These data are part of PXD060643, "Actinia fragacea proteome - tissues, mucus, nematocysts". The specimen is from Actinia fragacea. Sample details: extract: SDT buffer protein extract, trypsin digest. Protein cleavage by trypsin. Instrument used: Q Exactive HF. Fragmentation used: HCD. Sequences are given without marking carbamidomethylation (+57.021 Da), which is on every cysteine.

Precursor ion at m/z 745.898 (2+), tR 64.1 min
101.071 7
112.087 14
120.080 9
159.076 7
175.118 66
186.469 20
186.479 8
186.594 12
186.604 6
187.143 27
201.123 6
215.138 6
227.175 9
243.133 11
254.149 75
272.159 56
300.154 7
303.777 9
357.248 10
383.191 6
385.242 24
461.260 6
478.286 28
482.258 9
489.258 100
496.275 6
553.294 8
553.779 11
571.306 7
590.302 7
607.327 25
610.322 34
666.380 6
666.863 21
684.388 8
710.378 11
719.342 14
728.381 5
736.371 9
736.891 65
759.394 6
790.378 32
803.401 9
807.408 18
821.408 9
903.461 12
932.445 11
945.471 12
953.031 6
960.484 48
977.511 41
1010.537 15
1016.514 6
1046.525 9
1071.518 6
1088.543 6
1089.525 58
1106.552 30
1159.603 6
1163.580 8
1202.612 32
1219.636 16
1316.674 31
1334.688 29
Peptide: ASILEGLAEEFRR, 99%
Formula: C65H107N19O21
Share of listed intensity explained: 80%
Bond coverage: 11 of 12
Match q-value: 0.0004
Precursor neutral mass: 1489.781 Da
Stretches of unproven order: F11-R12
Fragment assignments: y(1) at 175.118, y(3) at 478.286, y(4) at 607.327, y(5) at 736.371, y(6) at 807.408, y(8) at 977.511, y(8)++ at 489.258, y(9) at 1106.552, y(9)++ at 553.779, y(10) at 1219.636, y(10)++ at 610.322, y(11)++ at 666.863, y(12)++ at 710.378, b(2) at 159.076, b(3) at 272.159, b(4) at 385.242, b(6) at 571.306, b(7) at 684.388, b(12) at 1316.674, y(3)-NH3 at 461.260, y(4)-NH3 at 590.302, y(5)-NH3 at 719.342, y(6)-NH3 at 790.378, y(7)-NH3 at 903.461, y(8)-NH3 at 960.484, y(9)-H2O at 1088.543, y(9)-NH3 at 1089.525, y(10)-NH3 at 1202.612, b(3)-H2O at 254.149, b(5)-H2O at 496.275, b(6)-H2O at 553.294, b(7)-H2O at 666.380, a(4) at 357.248, parent-H2O++ at 736.891, int SI at 201.123, int LE-CO at 215.138, int IL at 227.175, int LE at 243.133, int LEG at 300.154, R-NH3 immonium at 112.087, F immonium at 120.080